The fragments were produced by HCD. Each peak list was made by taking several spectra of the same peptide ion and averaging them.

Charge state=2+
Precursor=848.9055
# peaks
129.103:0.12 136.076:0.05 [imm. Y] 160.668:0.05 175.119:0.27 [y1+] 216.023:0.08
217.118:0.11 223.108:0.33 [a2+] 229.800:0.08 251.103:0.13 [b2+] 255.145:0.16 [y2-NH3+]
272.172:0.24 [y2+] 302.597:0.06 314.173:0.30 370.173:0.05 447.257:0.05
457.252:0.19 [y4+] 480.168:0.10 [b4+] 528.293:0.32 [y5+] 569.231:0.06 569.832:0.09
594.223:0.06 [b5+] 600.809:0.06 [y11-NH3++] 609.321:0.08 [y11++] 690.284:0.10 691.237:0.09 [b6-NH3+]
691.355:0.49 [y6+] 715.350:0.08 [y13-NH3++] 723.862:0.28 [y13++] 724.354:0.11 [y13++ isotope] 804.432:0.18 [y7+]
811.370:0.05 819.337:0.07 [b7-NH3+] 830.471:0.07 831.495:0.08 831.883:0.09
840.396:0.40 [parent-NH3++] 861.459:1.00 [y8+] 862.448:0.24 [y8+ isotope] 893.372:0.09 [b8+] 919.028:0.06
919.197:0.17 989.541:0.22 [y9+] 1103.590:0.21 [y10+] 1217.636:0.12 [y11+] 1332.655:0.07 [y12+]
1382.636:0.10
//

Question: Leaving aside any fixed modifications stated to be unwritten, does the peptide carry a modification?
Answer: Nope.

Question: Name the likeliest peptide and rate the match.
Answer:
  SYNDNNKGIYAGQPR (confidence 0.99)

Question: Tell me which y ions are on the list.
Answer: y1, y2, y4, y5, y6, y7, y8, y9, y10, y11, y12 and y13.

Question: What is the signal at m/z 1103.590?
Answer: The identity of the m/z 1103.590 peak is y10+: the last 10 residues (NKGIYAGQPR), charge 1+.